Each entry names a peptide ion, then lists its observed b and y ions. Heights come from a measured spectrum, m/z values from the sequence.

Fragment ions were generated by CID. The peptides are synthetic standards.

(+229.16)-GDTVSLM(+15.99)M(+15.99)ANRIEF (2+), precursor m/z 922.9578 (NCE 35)
<pre>
840.418 | 1000 [b(13)^2+]
802.451 | 1000 [b(6)]
775.897 | 500 [b(12)^2+]
602.335 | 500 [b(4)]
402.219 | 1000 [b(2)]
</pre>

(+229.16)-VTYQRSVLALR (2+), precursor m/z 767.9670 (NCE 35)
<pre>
1360.815 | 1000 [b(10)]
1247.731 | 186 [b(9)]
1206.695 | 93 [y(10)]
1176.694 | 116 [b(8)]
1105.648 | 47 [y(9)]
1063.610 | 93 [b(7)]
964.541 | 47 [b(6)]
942.584 | 47 [y(8)]
877.509 | 163 [b(5)]
814.526 | 47 [y(7)]
721.408 | 163 [b(4)]
680.911 | 1000 [b(10)^2+]
658.425 | 395 [y(6)]
624.369 | 651 [b(9)^2+]
603.851 | 140 [y(10)^2+]
593.350 | 163 [b(3)]
588.851 | 279 [b(8)^2+]
571.393 | 116 [y(5)]
553.327 | 47 [y(9)^2+]
532.309 | 70 [b(7)^2+]
482.774 | 47 [b(6)^2+]
472.324 | 93 [y(4)]
439.258 | 47 [b(5)^2+]
430.286 | 93 [b(2)]
359.240 | 93 [y(3)]
329.239 | 256 [b(1)]
288.203 | 47 [y(2)]
</pre>

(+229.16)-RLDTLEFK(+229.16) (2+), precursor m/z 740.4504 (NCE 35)
<pre>
1104.625 | 90 [b(7)]
1094.630 | 170 [y(7)]
981.545 | 110 [y(6)]
957.557 | 360 [b(6)]
866.518 | 930 [y(5)]
828.514 | 50 [b(5)]
765.471 | 80 [y(4)]
715.430 | 30 [b(4)]
652.387 | 120 [y(3)]
614.382 | 1000 [b(3)]
523.344 | 490 [y(2)]
499.355 | 40 [b(2)]
479.282 | 10 [b(6)^2+]
386.271 | 130 [b(1)]
376.276 | 150 [y(1)]
</pre>

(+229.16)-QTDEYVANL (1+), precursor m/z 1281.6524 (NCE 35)
<pre>
1150.558 | 570 [b(8)]
1036.515 | 730 [b(7)]
965.478 | 1000 [b(6)]
924.431 | 10 [y(8)]
866.409 | 650 [b(5)]
703.346 | 300 [b(4)]
574.303 | 410 [b(3)]
459.276 | 30 [b(2)]
</pre>

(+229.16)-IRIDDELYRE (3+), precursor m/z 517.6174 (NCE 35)
<pre>
1084.620 | 29 [b(7)]
939.405 | 29 [y(7)]
824.378 | 400 [y(6)]
709.352 | 486 [y(5)]
624.345 | 200 [b(8)^2+]
580.309 | 343 [y(4)]
542.814 | 257 [b(7)^2+]
499.355 | 57 [b(2)]
486.272 | 400 [b(6)^2+]
467.225 | 200 [y(3)]
421.750 | 971 [b(5)^2+]
412.693 | 57 [y(6)^2+]
364.237 | 1000 [b(4)^2+]
343.254 | 57 [b(1)]
304.162 | 29 [y(2)]
250.181 | 143 [b(2)^2+]
</pre>

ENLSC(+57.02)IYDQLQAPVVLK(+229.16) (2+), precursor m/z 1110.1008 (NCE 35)
<pre>
1863.025 | 13 [y(14)]
1843.926 | 104 [b(16)]
1730.842 | 52 [b(15)]
1631.773 | 52 [b(14)]
1615.962 | 26 [y(12)]
1532.705 | 13 [b(13)]
1502.878 | 169 [y(11)]
1435.652 | 299 [b(12)]
1364.615 | 143 [b(11)]
1339.815 | 182 [y(10)]
1236.557 | 143 [b(10)]
1224.788 | 130 [y(9)]
1123.472 | 39 [b(9)]
1096.729 | 104 [y(8)]
1045.579 | 338 [y(16)^2+]
995.414 | 78 [b(8)]
988.558 | 39 [y(15)^2+]
983.645 | 403 [y(7)]
932.016 | 52 [y(14)^2+]
888.500 | 52 [y(13)^2+]
880.387 | 78 [b(7)]
855.586 | 597 [y(6)]
808.485 | 26 [y(12)^2+]
784.549 | 1000 [y(5)]
751.943 | 13 [y(11)^2+]
717.324 | 52 [b(6)]
687.497 | 39 [y(4)]
670.411 | 39 [y(10)^2+]
612.898 | 26 [y(9)^2+]
604.240 | 39 [b(5)]
588.428 | 182 [y(3)]
489.360 | 208 [y(2)]
376.276 | 208 [y(1)]
</pre>

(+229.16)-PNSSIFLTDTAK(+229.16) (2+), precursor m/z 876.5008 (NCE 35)
<pre>
1425.779 | 30 [y(11)]
1376.726 | 100 [b(11)]
1311.736 | 90 [y(10)]
1305.689 | 60 [b(10)]
1224.704 | 130 [y(9)]
1204.641 | 930 [b(9)]
1137.672 | 160 [y(8)]
1089.614 | 120 [b(8)]
1024.588 | 460 [y(7)]
988.567 | 300 [b(7)]
764.435 | 320 [y(5)]
728.414 | 480 [b(5)]
663.387 | 170 [y(4)]
656.372 | 10 [y(10)^2+]
615.330 | 330 [b(4)]
548.361 | 1000 [y(3)]
528.298 | 110 [b(3)]
447.313 | 120 [y(2)]
441.266 | 80 [b(2)]
376.276 | 300 [y(1)]
</pre>

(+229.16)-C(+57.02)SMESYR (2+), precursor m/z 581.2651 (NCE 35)
<pre>
987.411 | 220 [b(6)]
824.348 | 470 [b(5)]
772.329 | 280 [y(6)]
737.316 | 1000 [b(4)]
685.297 | 70 [y(5)]
608.273 | 190 [b(3)]
554.257 | 80 [y(4)]
477.233 | 140 [b(2)]
425.214 | 640 [y(3)]
390.201 | 180 [b(1)]
386.668 | 10 [y(6)^2+]
338.182 | 50 [y(2)]
277.632 | 10 [y(4)^2+]
175.119 | 110 [y(1)]
</pre>